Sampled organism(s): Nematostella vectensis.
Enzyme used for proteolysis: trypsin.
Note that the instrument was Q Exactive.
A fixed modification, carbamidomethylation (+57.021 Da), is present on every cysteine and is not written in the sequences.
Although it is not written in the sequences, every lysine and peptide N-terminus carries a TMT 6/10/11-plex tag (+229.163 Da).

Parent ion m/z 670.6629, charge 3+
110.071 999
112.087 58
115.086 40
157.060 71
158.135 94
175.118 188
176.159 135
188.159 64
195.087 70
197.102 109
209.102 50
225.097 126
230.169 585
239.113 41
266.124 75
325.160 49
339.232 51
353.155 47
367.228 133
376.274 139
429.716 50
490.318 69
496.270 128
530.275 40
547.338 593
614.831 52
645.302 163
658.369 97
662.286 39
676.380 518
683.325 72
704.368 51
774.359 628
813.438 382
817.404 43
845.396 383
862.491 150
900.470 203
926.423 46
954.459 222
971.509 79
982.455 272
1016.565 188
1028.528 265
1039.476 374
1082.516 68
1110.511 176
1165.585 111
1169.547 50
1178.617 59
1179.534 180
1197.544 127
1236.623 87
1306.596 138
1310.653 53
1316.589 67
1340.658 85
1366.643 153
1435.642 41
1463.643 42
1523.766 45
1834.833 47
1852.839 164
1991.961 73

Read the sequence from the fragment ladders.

The precursor appears at m/z 670.6629 with charge 3+; its neutral mass is 2008.967 Da.

y series from the C-terminal end, starting value H2O + H+ (19.018):
y1 376.274: +357.256 = K(+229.16)
y2 490.318: +114.044 = N
y3 547.338: +57.020 = G
y4 676.380: +129.042 = E
y5 813.438: +137.058 = H
y6 900.470: +87.032 = S
y7 971.509: +71.039 = A
y8 1028.528: +57.019 = G
y9 1165.585: +137.057 = H
y10 1236.623: +71.038 = A
The last y ion falls 773.35 short of MH+, which corresponds to a gap, not read here

b series read N-terminus first; origin at a proton (1.007):
b1 367.228: +366.221 = H with the terminal +229.16
b2 496.270: +129.042 = E
b4 774.359: +278.089 = maybe D + Y, or F + M, or M + M(+15.99); order not shown
b5 845.396: +71.037 = A
b6 982.455: +137.059 = H
b7 1039.476: +57.021 = G
b8 1110.511: +71.035 = A
b9 1197.544: +87.033 = S
b11 1463.643: +266.099 = maybe E + H; order not shown
From the final b ion to the full peptide (MH+, water subtracted): 528.32 = a gap, not read here

Result: HE{278.089}AHGASHEGNK, incomplete where a mass is shown.

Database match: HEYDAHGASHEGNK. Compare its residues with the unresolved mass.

278.089 Da is YD, whose residues add up to 278.090.
Peptide mass: 2008.976 Da (calculated).

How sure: 99%
Ions assigned:
ion	m/z
immonium H	110.071
HG internal	195.087
SH-CO internal	197.102
AH internal	209.102
SH internal	225.097
intact tag	230.169
AHG internal	266.124
a(1)	339.232
HGAS internal	353.155
b(1)	367.228
y(1)	376.274
y(2)	490.318
b(2)	496.270
y(3)	547.338
y(4)-H2O	658.369
y(4)	676.380
b(4)	774.359
y(5)	813.438
a(5)	817.404
b(5)	845.396
y(6)	900.470
a(6)	954.459
y(7)	971.509
b(6)	982.455
y(8)	1028.528
b(7)	1039.476
a(8)	1082.516
b(8)	1110.511
y(9)	1165.585
a(9)	1169.547
b(9)-H2O	1179.534
b(9)	1197.544
y(10)	1236.623
b(10)-H2O	1316.589
a(11)	1435.642
b(11)	1463.643